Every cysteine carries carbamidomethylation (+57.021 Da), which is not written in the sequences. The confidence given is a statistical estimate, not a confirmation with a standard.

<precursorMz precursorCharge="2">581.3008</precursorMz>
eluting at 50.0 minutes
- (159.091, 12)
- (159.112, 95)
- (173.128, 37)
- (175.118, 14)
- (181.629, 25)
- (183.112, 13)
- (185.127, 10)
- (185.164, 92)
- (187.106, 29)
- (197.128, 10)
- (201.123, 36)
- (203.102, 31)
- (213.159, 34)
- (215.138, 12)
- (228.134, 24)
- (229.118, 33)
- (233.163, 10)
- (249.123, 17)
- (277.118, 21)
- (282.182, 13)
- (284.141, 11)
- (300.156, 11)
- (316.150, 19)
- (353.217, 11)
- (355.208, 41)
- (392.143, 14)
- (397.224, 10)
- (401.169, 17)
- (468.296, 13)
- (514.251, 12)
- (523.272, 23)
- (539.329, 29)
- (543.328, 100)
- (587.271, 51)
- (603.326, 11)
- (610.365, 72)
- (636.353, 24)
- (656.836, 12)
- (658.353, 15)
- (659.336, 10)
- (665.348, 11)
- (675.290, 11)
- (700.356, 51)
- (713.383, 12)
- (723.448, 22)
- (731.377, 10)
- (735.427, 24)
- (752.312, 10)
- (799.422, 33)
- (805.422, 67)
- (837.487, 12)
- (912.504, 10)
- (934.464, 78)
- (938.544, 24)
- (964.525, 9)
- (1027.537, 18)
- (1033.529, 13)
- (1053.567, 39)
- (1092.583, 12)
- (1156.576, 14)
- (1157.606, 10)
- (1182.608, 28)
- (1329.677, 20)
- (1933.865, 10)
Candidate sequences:
  GAVEFDPWLK (very high, 99%)
Formula: C56H80N12O15
Theoretical neutral mass: 1160.5866 Da
Mass error: +0.4 ppm
Cleavages seen: 5 of 9
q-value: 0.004
Protein's organism: Saccharomyces cerevisiae
Matched peaks: 159.091 = Imm-W; 228.134 = b3; 543.328 = y4; 658.353 = y5; 805.422 = y6; 934.464 = y7; 1033.529 = y8

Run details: The analysed material came from Saccharomyces cerevisiae. The sample: strain: BY4741; material: isolated vacuoles; genotype: wild type; time: stationary phase. Protease used: trypsin. Which instrument and fragmentation? Orbitrap Eclipse and HCD.